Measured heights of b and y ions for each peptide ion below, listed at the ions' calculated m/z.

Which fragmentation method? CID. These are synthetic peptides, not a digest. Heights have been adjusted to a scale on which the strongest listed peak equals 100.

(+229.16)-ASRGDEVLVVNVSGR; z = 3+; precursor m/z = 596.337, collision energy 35
1243.66:2 "y12"
1156.65:2 "b9"
1071.62:22 "y10"
1057.58:3 "b8"
944.50:4 "b7"
942.57:12 "y9"
845.43:3 "b6"
843.50:14 "y8"
806.95:5 "b14^2+"
778.44:7 "b13^2+"
743.90:2 "y14^2+"
734.92:12 "b12^2+"
730.42:20 "y7"
716.39:1 "b5"
700.39:2 "y13^2+"
685.39:22 "b11^2+"
631.35:28 "y6"
628.36:24 "b10^2+"
578.83:42 "b9^2+"
544.34:1 "b3"
532.28:19 "y5"
529.30:42 "b8^2+"
472.75:14 "b7^2+"
423.22:38 "b6^2+"
418.24:5 "y4"
388.24:2 "b2"
358.70:100 "b5^2+"
319.17:4 "y3"
301.21:4 "b1"
272.67:5 "b3^2+"

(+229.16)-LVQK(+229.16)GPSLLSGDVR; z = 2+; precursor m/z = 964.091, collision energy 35
1753.06:6 "b13"
1653.99:100 "b12"
1584.93:6 "y13"
1485.86:3 "y12"
1481.95:1 "b10"
1394.91:6 "b9"
1357.80:5 "y11"
1281.83:5 "b8"
1168.75:1 "b7"
1000.54:15 "y10"
984.66:7 "b5"
943.52:7 "y9"
927.64:13 "b4"
877.03:10 "b13^2+"
827.50:13 "b12^2+"
792.97:6 "y13^2+"
759.44:1 "y7"
743.43:4 "y12^2+"
697.96:4 "b9^2+"
679.40:1 "y11^2+"
646.35:2 "y6"
641.42:2 "b8^2+"
570.38:4 "b3"
533.27:2 "y5"
442.32:4 "b2"
343.25:4 "b1"
274.19:9 "y2"

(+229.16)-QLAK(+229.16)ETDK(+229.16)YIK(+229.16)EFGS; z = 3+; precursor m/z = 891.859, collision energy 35
1645.92:1 "y10"
1544.87:2 "y9"
1429.85:18 "y8"
1256.25:1 "b13^2+"
1244.73:50 "b7"
1182.72:3 "b12^2+"
1158.67:18 "y14^2+"
1129.70:3 "b6"
1118.20:3 "b11^2+"
1102.13:14 "y13^2+"
1072.59:11 "y7"
1066.61:5 "y12^2+"
1028.65:12 "b5"
939.57:9 "b10^2+"
909.52:7 "y6"
899.61:5 "b4"
883.03:10 "b9^2+"
823.46:15 "y10^2+"
801.50:16 "b8^2+"
796.44:11 "y5"
772.94:9 "y9^2+"
715.43:100 "y8^2+"
622.87:38 "b7^2+"
565.35:4 "b6^2+"
542.35:7 "b3"
514.83:8 "b5^2+"
471.31:6 "b2"
358.23:8 "b1"

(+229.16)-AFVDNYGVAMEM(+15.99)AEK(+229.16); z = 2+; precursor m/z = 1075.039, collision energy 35
1602.73:9 "y12"
1487.71:55 "y11"
1426.69:18 "b11"
1373.66:18 "y10"
1297.64:18 "b10"
1210.60:27 "y9"
1166.60:18 "b9"
1095.57:36 "b8"
1054.51:36 "y7"
996.50:27 "b7"
983.47:9 "y6"
939.48:27 "b6"
852.43:9 "y5"
776.41:18 "b5"
662.37:100 "b4"
547.34:18 "b3"
527.76:9 "y7^2+"
448.28:18 "b2"
376.28:18 "y1"

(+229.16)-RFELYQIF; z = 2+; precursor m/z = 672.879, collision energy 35
1179.67:2 "b7"
1066.59:17 "b6"
938.53:8 "b5"
775.47:3 "b4"
662.38:3 "b3"
590.34:41 "b7^2+"
533.80:100 "b6^2+"
469.77:5 "b5^2+"
388.24:2 "b4^2+"
386.27:1 "b1"
279.17:2 "y2"

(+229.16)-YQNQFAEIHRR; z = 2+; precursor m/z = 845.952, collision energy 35
1516.79:100 "b10"
1360.68:16 "b9"
1223.63:19 "b8"
1170.61:5 "y9"
1110.54:54 "b7"
1056.57:16 "y8"
981.50:11 "b6"
928.51:5 "y7"
910.46:11 "b5"
781.44:22 "y6"
763.39:11 "b4"
758.90:43 "b10^2+"
680.85:3 "b9^2+"
635.34:11 "b3"
581.36:30 "y4"
521.29:14 "b2"
393.23:8 "b1"

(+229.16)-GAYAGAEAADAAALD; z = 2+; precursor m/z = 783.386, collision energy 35
1319.64:1 "b13"
1248.61:3 "b12"
1177.57:1 "b11"
1106.53:1 "b10"
991.50:3 "b9"
920.47:1 "b8"
849.43:2 "b7"
720.39:2 "b6"
717.34:100 "y8"
646.30:1 "y7"
575.27:1 "y6"
460.24:2 "y5"
318.17:1 "y3"

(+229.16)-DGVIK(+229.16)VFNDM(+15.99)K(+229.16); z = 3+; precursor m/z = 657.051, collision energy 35
1468.86:2 "y8"
1446.84:2 "b9"
1070.70:2 "b6"
998.52:5 "y6"
899.45:18 "y5"
812.98:26 "y10^2+"
797.44:3 "b10^2+"
752.38:19 "y4"
734.93:7 "y8^2+"
723.92:100 "b9^2+"
678.39:8 "y7^2+"
666.41:18 "b8^2+"
638.34:10 "y3"
614.37:3 "b4"
609.39:42 "b7^2+"
535.85:48 "b6^2+"
523.31:38 "y2"
501.29:11 "b3"
486.32:26 "b5^2+"
450.23:1 "y5^2+"
402.22:4 "b2"
376.28:10 "y1"
345.20:16 "b1"